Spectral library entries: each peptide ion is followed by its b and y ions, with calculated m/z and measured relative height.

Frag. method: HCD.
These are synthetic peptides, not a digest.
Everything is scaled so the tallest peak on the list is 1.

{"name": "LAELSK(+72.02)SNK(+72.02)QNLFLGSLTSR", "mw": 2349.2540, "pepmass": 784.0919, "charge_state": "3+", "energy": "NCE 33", "mz": [175.119,185.128,262.151,314.171,363.199,427.255,476.283,514.287,563.315,620.336,622.330,679.352,714.403,733.420,735.894,801.435,880.489,915.478,993.573,1107.616,1115.594,1235.674,1243.653,1357.696], "intensity": [0.22,0.31,0.05,0.37,0.09,0.07,0.06,0.05,0.16,1.00,0.06,0.03,0.09,0.79,0.08,0.05,0.90,0.05,0.19,0.28,0.07,0.13,0.04,0.04], "label": ["y1","b2","y2","b3","y3","b4","y4","b5","y5","y6","b10 2+","b11 2+","b6","y7","b12 2+","b7","y8","b8","y9","y10","b9","y11","b10","b11"]}

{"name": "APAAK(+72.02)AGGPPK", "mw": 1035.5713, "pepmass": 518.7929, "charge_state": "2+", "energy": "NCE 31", "mz": [147.113,169.097,228.134,240.134,244.166,311.171,341.218,348.687,363.711,397.214,398.240,445.740,455.261,483.274,511.287,526.298,582.325,639.346,696.367,726.414,793.420,868.489,965.541], "intensity": [0.15,1.00,0.02,0.28,0.19,0.09,0.15,0.02,0.02,0.03,0.11,0.01,0.20,0.94,0.12,0.23,0.03,0.01,0.07,0.18,0.01,0.69,0.04], "label": ["y1","b2","y5 2+","b3","y2","b4","y3","b8 2+","y7 2+","b9 2+","y4","b10 2+","y5","y10 2+","b5","y6","b6","b7","b8","y7","b9","y9","y10"]}

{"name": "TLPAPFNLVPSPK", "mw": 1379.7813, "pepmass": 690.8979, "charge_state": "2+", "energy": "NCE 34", "mz": [147.113,215.139,244.166,331.198,428.250,527.319,627.350,640.403,1050.598], "intensity": [0.30,0.52,0.44,0.60,0.16,0.21,1.00,0.18,0.60], "label": ["y1","b2","y2","y3","y4","y5","b6","y6","b10"]}

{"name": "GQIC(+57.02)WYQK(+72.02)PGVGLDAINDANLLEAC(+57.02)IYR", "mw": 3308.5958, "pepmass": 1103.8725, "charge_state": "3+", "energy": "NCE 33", "mz": [175.119,186.087,299.171,338.182,451.266,645.800,1136.519,1187.607], "intensity": [1.00,0.46,0.13,0.34,0.20,0.14,0.16,0.83], "label": ["y1","b2","b3","y2","y3","b10 2+","b8","y21 2+"]}

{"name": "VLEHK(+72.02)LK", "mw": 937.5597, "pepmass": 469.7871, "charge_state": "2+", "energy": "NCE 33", "mz": [147.113,213.160,260.197,299.190,363.711,420.253,460.313,479.261,597.372,679.377,726.414,792.461,839.499], "intensity": [0.24,0.43,0.11,0.28,0.12,0.66,0.47,0.10,0.72,0.13,1.00,0.06,0.51], "label": ["y1","b2","y2","y4 2+","y5 2+","y6 2+","y3","b4","y4","b5","y5","b6","y6"]}

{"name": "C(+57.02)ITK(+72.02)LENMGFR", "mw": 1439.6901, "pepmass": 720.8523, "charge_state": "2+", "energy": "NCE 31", "mz": [175.119,322.187,377.171,379.209,510.249,533.771,575.286,624.292,688.370,753.335,866.419,931.455,1066.535,1167.583,1266.586], "intensity": [0.62,0.07,0.02,0.35,0.13,0.13,0.07,0.24,0.04,0.51,0.90,0.01,0.44,1.00,0.01], "label": ["y1","y2","y6 2+","y3","y4","y8 2+","b4","y5","b5","y6","y7","b7","y8","y9","b10"]}

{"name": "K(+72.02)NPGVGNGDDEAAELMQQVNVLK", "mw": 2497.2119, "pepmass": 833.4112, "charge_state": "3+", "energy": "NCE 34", "mz": [147.113,260.197,315.166,359.265,469.241,473.308,568.309,572.377,578.249,613.768,625.330,700.435,739.373,770.350,796.395,828.494,911.422,959.534,1026.449,1072.618,1155.491,1201.661,1226.528,1272.698,1297.566,1343.735,1426.608,1539.692], "intensity": [0.57,0.63,0.88,0.22,0.31,0.63,0.77,0.38,0.18,0.18,0.10,0.40,0.18,0.07,0.09,0.61,0.09,1.00,0.23,0.42,0.27,0.27,0.26,0.19,0.13,0.07,0.18,0.07], "label": ["y1","y2","b2","y3","b4","y4","b5","y5","b11 2+","b12 2+","b6","y6","b7","b15 2+","b8","y7","b9","y8","b10","y9","b11","y10","b12","y11","b13","y12","b14","b15"]}

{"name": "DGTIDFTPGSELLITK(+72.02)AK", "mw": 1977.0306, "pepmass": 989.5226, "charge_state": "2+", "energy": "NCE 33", "mz": [147.113,173.056,218.150,274.103,387.187,418.266,502.214,519.314,614.861,632.398,745.482,858.566,1131.662,1228.715,1329.762,1459.731], "intensity": [0.63,0.32,0.12,0.77,0.12,0.20,0.17,0.63,0.13,0.39,0.21,0.12,0.18,1.00,0.20,0.38], "label": ["y1","b2","y2","b3","b4","y3","b5","y4","y11 2+","y5","y6","y7","y10","y11","y12","b14"]}

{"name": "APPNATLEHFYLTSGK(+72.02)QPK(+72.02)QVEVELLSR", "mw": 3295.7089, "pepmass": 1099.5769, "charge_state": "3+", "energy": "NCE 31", "mz": [169.097,175.119,262.151,266.150,375.235,380.193,423.240,451.230,488.319,552.278,617.362,621.301,636.862,665.362,677.843,685.388,716.430,749.417,794.404,845.473,900.452,931.463,944.541,964.481,1072.600,1078.532,1226.629,1241.595,1252.163,1272.716,1316.684,1340.684,1354.679,1369.769,1423.750,1455.727,1497.827,1516.290,1542.759,1564.817,1754.965,1799.896,1841.997,1943.044], "intensity": [0.38,0.17,0.21,0.03,0.16,0.02,0.01,0.04,0.13,0.01,0.11,0.03,0.02,0.02,0.02,0.98,0.15,0.03,0.01,0.33,0.20,0.10,0.17,0.09,0.25,0.07,0.01,0.08,0.01,0.05,0.01,0.01,0.14,1.00,0.08,0.13,0.14,0.01,0.08,0.20,0.02,0.10,0.04,0.05], "label": ["b2","y1","y2","b3","y3","b4","y7 2+","b5","y4","b6","y5","b11 2+","y10 2+","b7","b12 2+","y11 2+","y6","y12 2+","b8","y7","b16 2+","b9","y8","b17 2+","y9","b10","b21 2+","b11","y20 2+","y10","y21 2+","b23 2+","b12","y11","y23 2+","b13","y12","y25 2+","b14","y26 2+","y14","b16","y15","y16"]}